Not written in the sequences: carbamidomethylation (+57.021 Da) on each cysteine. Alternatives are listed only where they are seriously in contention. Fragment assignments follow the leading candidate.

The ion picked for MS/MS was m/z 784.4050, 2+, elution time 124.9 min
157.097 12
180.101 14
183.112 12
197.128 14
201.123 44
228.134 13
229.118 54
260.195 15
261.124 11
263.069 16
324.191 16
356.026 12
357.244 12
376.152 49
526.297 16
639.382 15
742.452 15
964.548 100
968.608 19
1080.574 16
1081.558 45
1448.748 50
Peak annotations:
- y2, 260.195
- y4, 526.297
- y5, 639.382
- y8, 964.548
- b2, 229.118
- b3-H2O, 324.191
- a2, 201.123
- internal-LM(+15.99), 261.124
- internal-M(+15.99)D, 263.069
- internal-LM(+15.99)D, 376.152
Ranking:
1. EVLM(+15.99)DPIDIHELK (90%)
Modified residues: oxidation on M4; Intensity explained: 59%; Backbone bonds with an ion: 5 of 12; Protein's organism: Pseudomonas aeruginosa

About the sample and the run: The sample comes from Pseudomonas aeruginosa PAO1. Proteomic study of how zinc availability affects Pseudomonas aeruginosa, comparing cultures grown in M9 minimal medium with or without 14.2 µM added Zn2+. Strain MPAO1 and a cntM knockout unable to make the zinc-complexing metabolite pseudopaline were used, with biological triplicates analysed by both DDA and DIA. Digestion protease: trypsin. The data come from Q Exactive.